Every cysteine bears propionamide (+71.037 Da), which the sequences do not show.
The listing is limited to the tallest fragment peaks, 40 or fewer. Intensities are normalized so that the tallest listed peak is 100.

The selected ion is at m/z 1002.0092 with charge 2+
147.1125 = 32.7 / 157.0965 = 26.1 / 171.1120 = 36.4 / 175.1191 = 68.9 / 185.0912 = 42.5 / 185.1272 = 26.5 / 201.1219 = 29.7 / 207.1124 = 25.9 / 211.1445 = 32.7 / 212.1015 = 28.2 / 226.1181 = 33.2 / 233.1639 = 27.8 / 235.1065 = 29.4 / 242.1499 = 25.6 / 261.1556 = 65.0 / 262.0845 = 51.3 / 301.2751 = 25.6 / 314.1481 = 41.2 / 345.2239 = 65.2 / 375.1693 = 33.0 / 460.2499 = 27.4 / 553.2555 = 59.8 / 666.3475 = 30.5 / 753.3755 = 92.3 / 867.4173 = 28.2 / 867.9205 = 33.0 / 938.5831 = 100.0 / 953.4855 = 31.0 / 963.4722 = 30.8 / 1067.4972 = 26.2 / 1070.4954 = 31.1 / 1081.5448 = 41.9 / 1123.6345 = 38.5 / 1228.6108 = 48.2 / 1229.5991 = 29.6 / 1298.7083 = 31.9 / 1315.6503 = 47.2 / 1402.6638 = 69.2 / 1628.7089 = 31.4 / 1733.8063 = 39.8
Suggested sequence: LGVPSFSSFQTVSLYENK
ID confidence: 99%
Next best: none
Mods: none
Monoisotopic mass: 2002.0048 Da
Intensity explained: 41%
Cleavages seen: 12 of 17
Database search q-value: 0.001
Observed mass: 2002.004 Da
Stretches of unproven order: L1-G2, P4-F6, T11-V12, Y15-E16
Fragment matches: y1 at 147.1125 | y2 at 261.1556 | y4 at 553.2555 | y5 at 666.3475 | y6 at 753.3755 | y8 at 953.4855 | y9 at 1081.5448 | y10 at 1228.6108 | y11 at 1315.6503 | y12 at 1402.6638 | y15 at 1733.8063 | y15(2+) at 867.4173 | b2 at 171.1120 | y15(2+)+i at 867.9205

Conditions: Sample conditions: method: Q Exactive HF. The protease used was trypsin. Fragmentation by HCD.